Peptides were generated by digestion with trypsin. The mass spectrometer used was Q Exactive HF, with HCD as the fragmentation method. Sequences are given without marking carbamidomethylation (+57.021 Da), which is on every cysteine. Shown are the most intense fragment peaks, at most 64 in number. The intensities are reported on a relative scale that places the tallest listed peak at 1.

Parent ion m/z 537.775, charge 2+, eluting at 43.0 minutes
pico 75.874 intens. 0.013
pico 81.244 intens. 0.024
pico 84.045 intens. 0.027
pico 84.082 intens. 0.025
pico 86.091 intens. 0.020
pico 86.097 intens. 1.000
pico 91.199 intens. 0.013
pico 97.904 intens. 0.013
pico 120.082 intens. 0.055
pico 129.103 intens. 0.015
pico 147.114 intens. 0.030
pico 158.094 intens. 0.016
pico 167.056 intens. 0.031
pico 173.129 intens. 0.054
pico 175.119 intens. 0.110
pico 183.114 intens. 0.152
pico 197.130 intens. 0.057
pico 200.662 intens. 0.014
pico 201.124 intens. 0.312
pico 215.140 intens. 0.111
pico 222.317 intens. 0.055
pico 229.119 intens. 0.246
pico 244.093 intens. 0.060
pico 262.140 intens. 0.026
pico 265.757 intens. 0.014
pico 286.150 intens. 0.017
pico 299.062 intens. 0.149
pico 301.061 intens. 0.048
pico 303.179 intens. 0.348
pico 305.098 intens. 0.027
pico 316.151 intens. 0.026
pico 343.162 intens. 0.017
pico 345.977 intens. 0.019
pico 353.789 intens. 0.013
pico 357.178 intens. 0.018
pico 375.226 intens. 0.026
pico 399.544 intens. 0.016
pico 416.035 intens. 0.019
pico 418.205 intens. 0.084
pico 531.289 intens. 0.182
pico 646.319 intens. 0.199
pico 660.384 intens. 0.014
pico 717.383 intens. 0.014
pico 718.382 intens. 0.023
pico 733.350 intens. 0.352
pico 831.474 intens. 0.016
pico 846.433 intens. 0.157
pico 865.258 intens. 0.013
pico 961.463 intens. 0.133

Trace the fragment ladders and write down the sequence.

Given a precursor m/z of 537.775 and a charge of 2+, the neutral mass equals 1073.535 Da.

y-ion series, C-terminus onward, starting at 19.018 (water plus a proton):
y1 175.119: +156.101 = R
y? 303.179: +128.060 = possibly Q, or A + G
y? 418.205: +115.026 = D
y? 531.289: +113.084 = L/I
y? 646.319: +115.030 = D
y? 733.350: +87.031 = S
y? 846.433: +113.083 = L/I
y? 961.463: +115.030 = D
What remains between the final y ion and the whole peptide (MH+)? 113.08 = L/I

Partial sequence: LDLSDLD{128.060}R. L = Leu or Ile.

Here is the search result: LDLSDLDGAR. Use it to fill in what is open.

GA accounts for the 128.060 gap (calc. 128.059).
Its calculated mass is 1073.535 Da, and the precursor gives 1073.535.

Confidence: 99%
Fragment matches:
* 86.097 = Imm-L/I
* 733.350 = y(7)
* 303.179 = y(3)
* 201.124 = a(2)
* 229.119 = b(2)
* 646.319 = y(6)
* 531.289 = y(5)
* 846.433 = y(8)
* 961.463 = y(9)
* 175.119 = y(1)
* 418.205 = y(4)
* 244.093 = internal DGA
* 316.151 = internal DLS
* 357.178 = internal LDGA
* 286.150 = y(3)-NH3
* 158.094 = y(1)-NH3